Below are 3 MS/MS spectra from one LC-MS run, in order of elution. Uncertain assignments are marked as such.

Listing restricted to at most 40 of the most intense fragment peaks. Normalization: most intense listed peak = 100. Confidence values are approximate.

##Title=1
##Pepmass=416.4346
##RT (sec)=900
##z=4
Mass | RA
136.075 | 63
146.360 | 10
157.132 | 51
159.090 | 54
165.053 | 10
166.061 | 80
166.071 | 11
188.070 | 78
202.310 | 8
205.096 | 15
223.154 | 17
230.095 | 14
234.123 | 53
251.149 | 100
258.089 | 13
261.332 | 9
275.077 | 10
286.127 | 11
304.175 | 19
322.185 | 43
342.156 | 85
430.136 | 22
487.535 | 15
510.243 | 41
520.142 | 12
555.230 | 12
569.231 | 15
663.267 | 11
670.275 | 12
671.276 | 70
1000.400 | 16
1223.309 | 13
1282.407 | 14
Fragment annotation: a2 at 157.132 | Imm-W at 159.090 | y1 at 205.096 | b3-H2O at 304.175 | b3 at 322.185 | y2 at 342.156 | int(PC[Carbamidomethyl]GD) at 430.136 | y4 at 510.243 | y5 at 670.275 | y11++ at 671.276
Sequence: AIHPC[Carbamidomethyl]GDKNC[Carbamidomethyl]PAHW, probability 90%

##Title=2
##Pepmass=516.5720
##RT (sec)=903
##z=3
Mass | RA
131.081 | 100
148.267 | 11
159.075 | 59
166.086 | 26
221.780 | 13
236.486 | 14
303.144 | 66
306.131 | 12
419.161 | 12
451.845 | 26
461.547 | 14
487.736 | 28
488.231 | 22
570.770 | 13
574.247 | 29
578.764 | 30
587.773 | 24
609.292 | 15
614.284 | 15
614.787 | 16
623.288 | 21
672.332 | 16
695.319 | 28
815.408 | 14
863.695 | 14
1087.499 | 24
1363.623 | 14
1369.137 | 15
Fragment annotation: a2 at 131.081 | b2 at 159.075 | y1 at 166.086 | y2 at 303.144 | y8++ at 487.736 | b5 at 574.247 | b10-H2O++ at 578.764 | b10++ at 587.773 | y10++ at 609.292 | b11-H2O++ at 614.284 | b11-H2O++ iso1 at 614.787 | b11++ at 623.288 | y11++ at 695.319 | b9 at 1087.499
Sequence: SAD[Carbamidomethyl]KDDREISAHF, probability 45%; or SADK[Carbamidomethyl]DDREISAHF, probability 15%; or SADKD[Carbamidomethyl]DREISAHF, probability 5%; or [Carbamidomethyl]-SADKDDREISAHF, probability 5%; or another sequence or form, probability 30%

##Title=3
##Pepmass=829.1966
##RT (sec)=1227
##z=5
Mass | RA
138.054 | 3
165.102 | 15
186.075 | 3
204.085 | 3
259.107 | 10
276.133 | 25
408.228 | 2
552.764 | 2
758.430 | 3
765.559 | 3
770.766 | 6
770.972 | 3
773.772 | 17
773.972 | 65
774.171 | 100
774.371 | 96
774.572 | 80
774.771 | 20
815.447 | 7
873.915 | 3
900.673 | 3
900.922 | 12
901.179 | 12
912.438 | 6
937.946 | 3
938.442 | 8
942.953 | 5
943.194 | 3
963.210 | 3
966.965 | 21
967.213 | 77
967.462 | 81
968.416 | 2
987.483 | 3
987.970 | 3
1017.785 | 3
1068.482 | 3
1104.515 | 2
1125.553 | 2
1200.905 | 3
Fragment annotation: b2-NH3 at 259.107 | b2 at 276.133 | y4 at 408.228 | y10++ at 552.764 | y7 at 758.430 | y37^5 at 773.772 | y37^5 iso1 at 773.972 | y37^5 iso2 at 774.171 | y22+++ at 774.371 | y8 at 815.447 | y18-NH3++ at 937.946 | y18-NH3++ iso1 at 938.442 | y19-NH3++ at 987.483 | y10 at 1104.515
Sequence: FQPPAPEVELGPSRGQESNEVC[Carbamidomethyl]KQASGGVC[Carbamidomethyl]EGPPRGKGF as its M+2 isotope, probability 60%; or another sequence or form, probability 40%

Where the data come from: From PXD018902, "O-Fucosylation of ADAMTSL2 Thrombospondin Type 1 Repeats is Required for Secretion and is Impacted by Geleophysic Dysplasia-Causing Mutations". The sample under study is from Mus musculus. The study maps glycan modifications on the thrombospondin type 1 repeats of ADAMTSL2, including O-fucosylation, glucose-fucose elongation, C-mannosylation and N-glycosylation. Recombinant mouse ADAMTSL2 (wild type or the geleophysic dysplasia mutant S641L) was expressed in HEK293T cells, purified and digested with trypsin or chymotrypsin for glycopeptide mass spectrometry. Ni-NTA-purified ADAMTSL2-Myc-6xHis denatured in urea, reduced with TCEP, alkylated with iodoacetamide, digested with trypsin or chymotrypsin, ZipTip desalted; nano-LC C18 30 min gradient, Q Exactive positive mode, top-10 HCD data-dependent MS/MS. Conditions of this sample: strain: HEK293T (expression host); material: purified recombinant ADAMTSL2-Myc-6xHis protein. The enzyme used for digestion was chymotrypsin. Fragmentation by HCD; spectra measured on Q Exactive.